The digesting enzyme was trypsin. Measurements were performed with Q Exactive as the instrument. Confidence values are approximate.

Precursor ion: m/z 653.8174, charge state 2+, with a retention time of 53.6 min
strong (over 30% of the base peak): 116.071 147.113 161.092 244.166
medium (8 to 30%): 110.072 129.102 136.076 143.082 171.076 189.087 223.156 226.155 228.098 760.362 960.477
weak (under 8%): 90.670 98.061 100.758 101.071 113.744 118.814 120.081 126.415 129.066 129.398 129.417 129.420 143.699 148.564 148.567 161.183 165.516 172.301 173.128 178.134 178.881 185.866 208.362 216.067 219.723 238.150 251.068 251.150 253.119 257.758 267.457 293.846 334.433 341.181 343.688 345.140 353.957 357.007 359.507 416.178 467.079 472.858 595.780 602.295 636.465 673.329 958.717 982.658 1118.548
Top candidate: STGTSLSAWGDPK
Estimated probability: 0.99
Calculated monoisotopic mass: 1305.6201 Da
Precursor mass error: +0.1 ppm
Explained intensity: 49%
Bond coverage: 7 of 12
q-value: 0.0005
Precursor neutral mass: 1305.620 Da
Residues the ladder does not order: S1-T2, G3-T4, S5-L6, W9-D11
Fragment matches: 129.102 y1-18; 147.113 y1; 161.092 a2; 171.076 b2-18; 189.087 b2; 226.155 y2-18; 228.098 b3-18; 244.166 y2; 341.181 y3-18; 416.178 b5-18; 602.295 y5; 673.329 y6; 760.362 y7; 960.477 y9; 1118.548 y11